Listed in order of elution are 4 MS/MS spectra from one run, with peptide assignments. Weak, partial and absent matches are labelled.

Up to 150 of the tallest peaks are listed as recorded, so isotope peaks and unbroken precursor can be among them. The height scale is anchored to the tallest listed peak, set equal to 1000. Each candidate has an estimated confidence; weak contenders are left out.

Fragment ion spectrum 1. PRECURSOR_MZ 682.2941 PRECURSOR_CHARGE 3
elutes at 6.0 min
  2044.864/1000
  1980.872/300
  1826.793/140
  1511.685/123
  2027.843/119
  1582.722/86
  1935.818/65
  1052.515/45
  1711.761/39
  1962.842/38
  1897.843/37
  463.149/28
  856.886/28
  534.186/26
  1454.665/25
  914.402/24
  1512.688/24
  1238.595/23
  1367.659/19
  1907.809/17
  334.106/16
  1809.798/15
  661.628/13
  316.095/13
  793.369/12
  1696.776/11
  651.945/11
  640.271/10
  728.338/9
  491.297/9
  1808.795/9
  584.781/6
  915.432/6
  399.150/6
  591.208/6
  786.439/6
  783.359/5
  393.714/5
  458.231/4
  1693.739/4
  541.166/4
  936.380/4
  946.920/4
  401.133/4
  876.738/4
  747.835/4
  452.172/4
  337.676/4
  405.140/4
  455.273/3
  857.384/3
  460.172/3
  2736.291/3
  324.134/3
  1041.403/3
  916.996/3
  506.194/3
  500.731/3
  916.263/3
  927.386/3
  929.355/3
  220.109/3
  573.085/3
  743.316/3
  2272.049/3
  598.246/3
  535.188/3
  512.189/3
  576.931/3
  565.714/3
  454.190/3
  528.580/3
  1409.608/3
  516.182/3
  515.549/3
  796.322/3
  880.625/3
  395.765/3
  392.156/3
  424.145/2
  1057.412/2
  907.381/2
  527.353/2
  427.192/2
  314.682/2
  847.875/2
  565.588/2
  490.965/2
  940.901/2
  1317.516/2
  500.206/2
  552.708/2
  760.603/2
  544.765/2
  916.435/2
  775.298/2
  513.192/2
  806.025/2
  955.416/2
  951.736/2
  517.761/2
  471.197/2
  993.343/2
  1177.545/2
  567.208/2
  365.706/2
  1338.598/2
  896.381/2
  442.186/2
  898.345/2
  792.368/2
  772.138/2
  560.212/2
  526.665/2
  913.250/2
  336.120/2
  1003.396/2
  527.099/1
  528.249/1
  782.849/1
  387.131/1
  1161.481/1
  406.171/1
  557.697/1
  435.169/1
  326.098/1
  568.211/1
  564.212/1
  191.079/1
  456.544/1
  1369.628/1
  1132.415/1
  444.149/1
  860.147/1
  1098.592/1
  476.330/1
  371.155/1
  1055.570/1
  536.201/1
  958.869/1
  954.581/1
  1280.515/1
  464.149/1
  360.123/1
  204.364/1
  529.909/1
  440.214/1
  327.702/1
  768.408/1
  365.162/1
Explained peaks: 491.297 y4, 314.682 y5^2 +H, 393.714 y7^2 +GT, 458.231 y8^2 +E, 1052.515 y9 +H, 1238.595 y11 +AD, 1454.665 y13 +SE, 1511.685 y14 +G, 1582.722 y15 +A, 1711.761 y16 +E, 1826.793 y17 +D, 1897.843 y18 +A, 334.106 b3 +M[Oxidation]AD, 463.149 b4 +E, 534.186 b5 +A, 591.208 b6 +G, 993.343 b10, 565.714 b11^2 +H, 768.408 y7-18, 517.761 y9-18^2, 747.835 y14-17^2, 782.849 y15-18^2, 783.359 y15-17^2, 1693.739 y16-18, 847.875 y16-17^2, 1808.795 y17-18, 940.901 y18-17^2, 316.095 b3-18, 399.150 b4-64, 516.182 b5-18, 929.355 b10-64, 506.194 a5, 2044.864 prec, 427.192 THST internal, 464.149 b4+i, 535.188 b5+i, 1512.688 y14+i, 1809.798 y17-18+i
Best hit: M[Oxidation]ADEAGSEADHEGTHSTKR (high, 90%)
Error: +2.6 ppm | Intensity explained: 66% | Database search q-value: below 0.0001

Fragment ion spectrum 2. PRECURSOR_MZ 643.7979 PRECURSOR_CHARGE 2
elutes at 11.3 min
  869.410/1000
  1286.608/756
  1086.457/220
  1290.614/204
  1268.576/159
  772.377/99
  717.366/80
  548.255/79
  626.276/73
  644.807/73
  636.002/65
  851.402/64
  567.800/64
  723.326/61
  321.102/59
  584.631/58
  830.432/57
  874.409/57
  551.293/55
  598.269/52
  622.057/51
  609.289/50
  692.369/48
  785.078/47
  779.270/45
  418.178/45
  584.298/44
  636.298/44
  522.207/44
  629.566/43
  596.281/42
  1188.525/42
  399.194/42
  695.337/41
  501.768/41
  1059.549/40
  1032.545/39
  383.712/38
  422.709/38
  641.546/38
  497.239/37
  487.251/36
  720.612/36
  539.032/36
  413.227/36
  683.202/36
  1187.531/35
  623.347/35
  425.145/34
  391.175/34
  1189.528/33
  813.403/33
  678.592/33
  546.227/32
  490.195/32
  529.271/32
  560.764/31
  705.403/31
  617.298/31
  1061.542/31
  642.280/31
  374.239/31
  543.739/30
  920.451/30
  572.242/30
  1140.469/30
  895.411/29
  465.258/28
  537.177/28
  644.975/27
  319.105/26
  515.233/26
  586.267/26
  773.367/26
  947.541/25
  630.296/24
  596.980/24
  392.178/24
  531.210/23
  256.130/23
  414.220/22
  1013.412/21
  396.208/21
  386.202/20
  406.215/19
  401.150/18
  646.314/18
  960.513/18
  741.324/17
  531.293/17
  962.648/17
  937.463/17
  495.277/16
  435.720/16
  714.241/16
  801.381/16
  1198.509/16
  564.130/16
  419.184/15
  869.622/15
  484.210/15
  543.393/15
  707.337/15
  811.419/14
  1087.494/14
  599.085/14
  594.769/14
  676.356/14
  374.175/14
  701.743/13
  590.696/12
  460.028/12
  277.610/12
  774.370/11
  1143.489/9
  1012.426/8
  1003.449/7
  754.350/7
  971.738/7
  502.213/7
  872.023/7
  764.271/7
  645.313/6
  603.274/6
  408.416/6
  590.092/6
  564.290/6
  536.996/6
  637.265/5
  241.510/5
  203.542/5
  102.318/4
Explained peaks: 772.377 y6, 869.410 y7 +P, 1086.457 y9 +GC[Carbamidomethyl], 543.739 y9^2, 1187.531 y10 +T, 418.178 b4, 515.233 b5 +P, 1140.469 b10, 754.350 y6-18, 851.402 y7-18, 1012.426 y8-17, 502.213 C[Carbamidomethyl]PPF internal, 419.184 b4+i, 1188.525 y10+i, 1189.528 y10+2i
Best hit: VTGC[Carbamidomethyl]PPFDEHK (high, 95%)
Error: +4.0 ppm | Intensity explained: 27% | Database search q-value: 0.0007

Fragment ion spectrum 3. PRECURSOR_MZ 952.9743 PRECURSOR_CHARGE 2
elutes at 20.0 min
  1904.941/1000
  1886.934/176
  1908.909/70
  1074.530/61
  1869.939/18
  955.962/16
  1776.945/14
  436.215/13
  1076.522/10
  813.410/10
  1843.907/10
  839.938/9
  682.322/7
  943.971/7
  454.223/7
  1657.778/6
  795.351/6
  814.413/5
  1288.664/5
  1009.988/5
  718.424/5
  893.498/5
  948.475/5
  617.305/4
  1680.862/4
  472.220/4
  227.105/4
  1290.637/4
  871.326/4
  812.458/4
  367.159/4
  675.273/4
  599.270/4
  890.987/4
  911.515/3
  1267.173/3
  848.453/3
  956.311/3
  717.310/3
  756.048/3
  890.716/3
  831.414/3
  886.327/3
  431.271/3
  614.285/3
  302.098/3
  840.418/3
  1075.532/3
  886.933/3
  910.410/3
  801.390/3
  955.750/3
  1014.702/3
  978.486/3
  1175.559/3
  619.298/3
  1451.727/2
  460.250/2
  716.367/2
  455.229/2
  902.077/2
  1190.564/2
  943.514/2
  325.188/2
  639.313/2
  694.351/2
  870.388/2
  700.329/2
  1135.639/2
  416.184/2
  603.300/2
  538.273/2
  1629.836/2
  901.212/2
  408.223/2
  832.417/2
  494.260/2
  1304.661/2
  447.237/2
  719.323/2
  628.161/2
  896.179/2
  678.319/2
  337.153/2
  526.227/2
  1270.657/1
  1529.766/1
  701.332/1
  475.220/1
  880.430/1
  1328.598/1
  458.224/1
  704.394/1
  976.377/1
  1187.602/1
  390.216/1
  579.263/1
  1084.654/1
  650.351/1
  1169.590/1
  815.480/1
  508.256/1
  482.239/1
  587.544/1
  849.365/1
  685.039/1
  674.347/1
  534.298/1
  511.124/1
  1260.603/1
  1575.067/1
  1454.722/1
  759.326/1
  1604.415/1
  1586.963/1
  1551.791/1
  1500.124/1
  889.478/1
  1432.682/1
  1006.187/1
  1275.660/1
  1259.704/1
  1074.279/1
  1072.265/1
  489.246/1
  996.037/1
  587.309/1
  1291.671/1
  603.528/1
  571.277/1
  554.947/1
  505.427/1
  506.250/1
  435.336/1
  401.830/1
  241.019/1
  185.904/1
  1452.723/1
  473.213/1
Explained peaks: 880.430 y7, 489.246 y8^2 +P, 1074.530 y9 +P, 1187.602 y10 +L, 1288.664 y11 +T, 1451.727 y12 +Y, 839.938 y14^2 +QV, 227.105 b2 +EP, 454.223 b4 +QV, 617.305 b5 +Y, 831.414 b7 +TL, 1657.778 b14, 1169.590 y10-18, 1270.657 y11-18, 337.153 b3-18, 436.215 b4-18, 700.329 b6-18, 813.410 b7-18, 943.971 prec-18^2, 1904.941 prec, 455.229 b4+i, 701.332 b6-18+i, 814.413 b7-18+i, 832.417 b7+i, 1075.532 y9+i, 1452.723 y12+i
Best hit: EPQVYTLPPSREEMTK (low, 60%)

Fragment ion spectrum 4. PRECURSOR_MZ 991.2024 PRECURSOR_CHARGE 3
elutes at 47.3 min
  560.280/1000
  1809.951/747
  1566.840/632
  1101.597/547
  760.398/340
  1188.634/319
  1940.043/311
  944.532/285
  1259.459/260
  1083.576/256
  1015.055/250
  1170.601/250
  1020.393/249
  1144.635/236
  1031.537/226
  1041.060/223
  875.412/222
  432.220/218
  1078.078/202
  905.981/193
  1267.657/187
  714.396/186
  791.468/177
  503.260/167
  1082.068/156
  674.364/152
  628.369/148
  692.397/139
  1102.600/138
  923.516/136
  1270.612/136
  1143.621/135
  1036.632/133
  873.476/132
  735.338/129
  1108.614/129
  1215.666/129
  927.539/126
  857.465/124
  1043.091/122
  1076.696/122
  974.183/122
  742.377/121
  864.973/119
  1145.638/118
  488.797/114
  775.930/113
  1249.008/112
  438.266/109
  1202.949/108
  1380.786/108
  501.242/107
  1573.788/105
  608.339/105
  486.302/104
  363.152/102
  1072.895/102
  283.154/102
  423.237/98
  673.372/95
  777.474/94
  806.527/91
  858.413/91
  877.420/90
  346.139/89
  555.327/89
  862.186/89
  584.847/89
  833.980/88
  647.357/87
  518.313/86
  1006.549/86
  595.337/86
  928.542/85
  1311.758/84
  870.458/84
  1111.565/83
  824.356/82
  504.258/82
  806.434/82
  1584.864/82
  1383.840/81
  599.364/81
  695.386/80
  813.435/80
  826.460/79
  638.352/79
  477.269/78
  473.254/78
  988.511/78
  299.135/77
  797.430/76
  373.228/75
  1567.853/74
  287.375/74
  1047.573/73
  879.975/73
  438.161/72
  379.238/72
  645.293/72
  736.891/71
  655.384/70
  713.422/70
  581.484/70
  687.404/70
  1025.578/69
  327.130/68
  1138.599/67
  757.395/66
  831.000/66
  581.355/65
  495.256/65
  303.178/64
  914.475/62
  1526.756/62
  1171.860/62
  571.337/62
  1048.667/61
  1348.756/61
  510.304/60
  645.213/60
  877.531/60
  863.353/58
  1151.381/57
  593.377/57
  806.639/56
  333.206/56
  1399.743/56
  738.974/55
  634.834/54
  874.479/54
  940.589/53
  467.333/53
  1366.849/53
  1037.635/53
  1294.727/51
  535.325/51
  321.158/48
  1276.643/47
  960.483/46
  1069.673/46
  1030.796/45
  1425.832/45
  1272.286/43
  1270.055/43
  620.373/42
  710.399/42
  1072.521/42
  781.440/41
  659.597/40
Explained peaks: 303.178 y2 +QR, 432.220 y3 +E, 503.260 y4 +A, 560.280 y5 +G, 673.372 y6 +L, 760.398 y7 +S, 873.476 y8 +L, 944.532 y9 +A, 1031.537 y10 +S, 1144.635 y11 +L, 1215.666 y12 +A, 608.339 y12^2, 1348.756 y27^2, 363.152 b4, 875.412 b9, 988.511 b10 +L, 1101.597 b11 +L, 1188.634 b12 +S, 1584.864 b16, 742.377 y7-18, 1083.576 b11-18, 1170.601 b12-18, 1267.657 b13-18, 1566.840 b16-18, 1809.951 b19-18, 874.479 y8+i, 1102.600 b11+i, 1145.638 y11+i, 1567.853 b16-18+i
Best hit: SSTSPTTNVLLSPLSVATALSALSLGAEQR (very high, 99%)
Error: -0.7 ppm | Intensity explained: 39% | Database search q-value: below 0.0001

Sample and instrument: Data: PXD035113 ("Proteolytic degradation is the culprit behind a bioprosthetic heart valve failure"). This sample is of Homo sapiens origin. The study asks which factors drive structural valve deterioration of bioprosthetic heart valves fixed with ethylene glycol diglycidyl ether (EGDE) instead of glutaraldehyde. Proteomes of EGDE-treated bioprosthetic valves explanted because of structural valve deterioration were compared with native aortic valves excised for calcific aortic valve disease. Protease: trypsin. Acquisition instrument: maXis.